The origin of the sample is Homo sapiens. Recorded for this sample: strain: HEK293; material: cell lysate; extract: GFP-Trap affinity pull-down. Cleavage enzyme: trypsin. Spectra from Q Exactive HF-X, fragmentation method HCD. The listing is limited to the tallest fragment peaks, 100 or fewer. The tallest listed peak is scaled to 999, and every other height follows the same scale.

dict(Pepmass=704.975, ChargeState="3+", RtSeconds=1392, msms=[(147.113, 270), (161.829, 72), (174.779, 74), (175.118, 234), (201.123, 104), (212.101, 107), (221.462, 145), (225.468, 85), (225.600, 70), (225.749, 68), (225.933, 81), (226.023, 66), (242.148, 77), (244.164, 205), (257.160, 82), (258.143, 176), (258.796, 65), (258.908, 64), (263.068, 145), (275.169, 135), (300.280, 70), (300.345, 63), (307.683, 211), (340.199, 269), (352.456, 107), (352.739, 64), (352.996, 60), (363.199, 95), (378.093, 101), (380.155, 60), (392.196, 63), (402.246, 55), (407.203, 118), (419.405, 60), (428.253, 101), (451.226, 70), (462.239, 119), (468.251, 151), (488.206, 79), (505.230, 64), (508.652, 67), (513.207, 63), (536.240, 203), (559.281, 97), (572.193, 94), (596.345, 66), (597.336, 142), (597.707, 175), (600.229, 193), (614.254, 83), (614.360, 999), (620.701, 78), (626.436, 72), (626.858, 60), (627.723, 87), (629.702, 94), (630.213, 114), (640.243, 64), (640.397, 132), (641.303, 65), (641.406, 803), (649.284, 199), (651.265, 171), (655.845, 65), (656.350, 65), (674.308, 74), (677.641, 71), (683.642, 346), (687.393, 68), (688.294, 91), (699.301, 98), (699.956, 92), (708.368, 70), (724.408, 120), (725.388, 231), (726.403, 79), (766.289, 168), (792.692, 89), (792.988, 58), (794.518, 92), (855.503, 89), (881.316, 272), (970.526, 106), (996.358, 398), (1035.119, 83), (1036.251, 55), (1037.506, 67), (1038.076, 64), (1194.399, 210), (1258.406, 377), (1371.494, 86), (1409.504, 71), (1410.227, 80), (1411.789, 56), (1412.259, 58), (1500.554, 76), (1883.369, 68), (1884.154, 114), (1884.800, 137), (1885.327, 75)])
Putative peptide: RSYEDDDDM(+15.99)DLQPNKQK
Conf.: firm
Modifications: oxidation on M9 | Elemental formula: C85H133N25O36S | Calculated mass: 2111.9066 Da | Bonds covered: 12 of 16 | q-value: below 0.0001 | Organism: Homo sapiens | Precursor neutral mass: 2111.903 Da
Fragment annotation: 147.11 y1, 275.17 y2, 614.36 y5, 307.68 y5 2+, 855.50 y7, 428.25 y7 2+, 970.53 y8, 559.28 y9 2+, 674.31 y11 2+, 407.20 b3, 536.24 b4, 651.27 b5, 766.29 b6, 881.32 b7, 996.36 b8, 572.19 b9 2+, 1258.41 b10, 629.70 b10 2+, 1371.49 b11, 257.16 y2-H2O, 258.14 y2-NH3, 597.34 y5-NH3, 725.39 y6-NH3, 363.20 y6-NH3 2+, 620.70 b10-H2O 2+, 683.64 prec-CH4SO 3+, 699.30 prec-NH3 3+, 378.09 internal-DDM(+15.99), 468.25 internal-QPNK